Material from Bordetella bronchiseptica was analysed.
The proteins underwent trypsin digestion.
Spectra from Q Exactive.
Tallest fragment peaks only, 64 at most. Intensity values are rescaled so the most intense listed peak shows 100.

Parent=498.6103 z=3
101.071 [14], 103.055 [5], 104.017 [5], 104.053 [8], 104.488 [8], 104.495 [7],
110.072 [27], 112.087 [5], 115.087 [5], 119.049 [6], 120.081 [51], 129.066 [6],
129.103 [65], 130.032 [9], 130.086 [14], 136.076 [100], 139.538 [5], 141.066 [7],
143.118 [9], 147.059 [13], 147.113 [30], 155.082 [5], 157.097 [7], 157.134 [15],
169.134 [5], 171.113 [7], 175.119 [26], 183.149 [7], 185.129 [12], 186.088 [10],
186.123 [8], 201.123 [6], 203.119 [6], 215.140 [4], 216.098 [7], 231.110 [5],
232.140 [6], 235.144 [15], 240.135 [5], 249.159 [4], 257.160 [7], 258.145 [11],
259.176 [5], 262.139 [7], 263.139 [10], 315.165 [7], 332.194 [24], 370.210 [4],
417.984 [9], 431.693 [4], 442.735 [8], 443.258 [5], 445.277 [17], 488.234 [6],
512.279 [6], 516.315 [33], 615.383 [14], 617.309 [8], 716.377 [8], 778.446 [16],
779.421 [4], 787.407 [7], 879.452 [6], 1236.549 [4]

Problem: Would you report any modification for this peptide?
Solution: Yes, the following: propionamide on C6.

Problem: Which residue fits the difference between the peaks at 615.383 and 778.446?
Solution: Gap: 163.063 | Match: tyrosine (Y) | Residue mass: 163.063

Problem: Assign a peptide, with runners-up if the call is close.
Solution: GKGVTC(+71.04)VYVAIGQK
Confidence: fairly confident
Next best: none close

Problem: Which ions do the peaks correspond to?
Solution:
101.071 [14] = imm. Q, 103.055 [5] = n/a, 104.017 [5] = n/a, 104.053 [8] = n/a, 104.488 [8] = n/a, 104.495 [7] = n/a,
110.072 [27] = n/a, 112.087 [5] = n/a, 115.087 [5] = n/a, 119.049 [6] = n/a, 120.081 [51] = n/a, 129.066 [6] = n/a,
129.103 [65] = y1-H2O, 130.032 [9] = n/a, 130.086 [14] = y1-NH3, 136.076 [100] = imm. Y, 139.538 [5] = n/a, 141.066 [7] = n/a,
143.118 [9] = n/a, 147.059 [13] = n/a, 147.113 [30] = y1, 155.082 [5] = n/a, 157.097 [7] = n/a, 157.134 [15] = n/a,
169.134 [5] = n/a, 171.113 [7] = n/a, 175.119 [26] = n/a, 183.149 [7] = n/a, 185.129 [12] = n/a, 186.088 [10] = n/a,
186.123 [8] = b2, 201.123 [6] = n/a, 203.119 [6] = n/a, 215.140 [4] = n/a, 216.098 [7] = n/a, 231.110 [5] = n/a,
232.140 [6] = n/a, 235.144 [15] = n/a, 240.135 [5] = n/a, 249.159 [4] = n/a, 257.160 [7] = y2-H2O, 258.145 [11] = y2-NH3,
259.176 [5] = n/a, 262.139 [7] = n/a, 263.139 [10] = n/a, 315.165 [7] = y3-NH3, 332.194 [24] = y3, 370.210 [4] = internal AIGQ,
417.984 [9] = n/a, 431.693 [4] = n/a, 442.735 [8] = n/a, 443.258 [5] = b5, 445.277 [17] = y4, 488.234 [6] = n/a,
512.279 [6] = n/a, 516.315 [33] = y5, 615.383 [14] = y6, 617.309 [8] = b6, 716.377 [8] = b7, 778.446 [16] = y7,
779.421 [4] = n/a, 787.407 [7] = n/a, 879.452 [6] = n/a, 1236.549 [4] = n/a

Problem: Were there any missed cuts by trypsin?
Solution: Missed sites: 1, after K2.

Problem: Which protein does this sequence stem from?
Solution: ATP synthase subunit alpha (atpA, Q7WEM7), residues 188 to 201.

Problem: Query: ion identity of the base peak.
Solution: The ion imm. Y gives the peak at m/z 136.076; it corresponds to the immonium ion of tyrosine.